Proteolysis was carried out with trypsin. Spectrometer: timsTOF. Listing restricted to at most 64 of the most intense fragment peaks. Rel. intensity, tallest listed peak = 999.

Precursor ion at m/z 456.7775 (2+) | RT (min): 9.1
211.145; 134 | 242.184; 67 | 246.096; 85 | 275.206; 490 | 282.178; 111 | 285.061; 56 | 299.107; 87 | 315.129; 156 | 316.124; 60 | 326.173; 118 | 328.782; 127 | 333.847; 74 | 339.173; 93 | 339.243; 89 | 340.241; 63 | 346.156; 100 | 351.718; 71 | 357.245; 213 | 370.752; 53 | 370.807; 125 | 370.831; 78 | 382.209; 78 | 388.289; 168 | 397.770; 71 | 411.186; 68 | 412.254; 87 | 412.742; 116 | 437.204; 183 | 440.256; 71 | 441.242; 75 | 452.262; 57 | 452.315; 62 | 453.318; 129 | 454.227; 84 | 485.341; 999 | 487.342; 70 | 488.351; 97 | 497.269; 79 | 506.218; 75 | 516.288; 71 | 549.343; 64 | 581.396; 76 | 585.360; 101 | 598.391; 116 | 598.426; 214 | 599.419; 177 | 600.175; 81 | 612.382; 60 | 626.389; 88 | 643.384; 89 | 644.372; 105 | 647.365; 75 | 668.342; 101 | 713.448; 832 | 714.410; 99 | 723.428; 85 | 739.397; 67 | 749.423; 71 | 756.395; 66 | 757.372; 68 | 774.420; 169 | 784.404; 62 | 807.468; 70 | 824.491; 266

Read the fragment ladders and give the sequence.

Taking the precursor at m/z 456.7775 with its charge of 2+, we get a neutral mass of 911.540 Da.

y series from the C-terminal end, starting value H2O + H+ (19.018):
y2 275.206: +256.188 = tentatively K + K
y3 388.289: +113.083 = L/I
y4 485.341: +97.052 = P
y5 598.426: +113.085 = L/I
y6 713.448: +115.022 = D
Taking the last y ion from MH+ leaves 199.10 = a gap (could be A + Q, in either order)

Putting the steps together: [199.10]DLPL[256.188]. This is not a full sequence. Leu and Ile weigh the same, so both are written L.

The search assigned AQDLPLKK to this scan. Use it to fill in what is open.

- AQ: calculated 199.096, observed 199.10
- KK: calculated 256.190, observed 256.188
Its calculated mass is 911.544 Da, and the precursor gives 911.540.

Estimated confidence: 99%
Fragment matches: 275.206: y2, 388.289: y3, 485.341: y4, 598.426: y5, 713.448: y6, 315.129: b3, 581.396: y5-NH3, 824.491: y7-NH3, 412.254: y7-H2O^2+, 412.742: y7-NH3^2+, 411.186: b4-NH3, 749.423: b7-NH3, 242.184: int LK, 454.227: int QDLP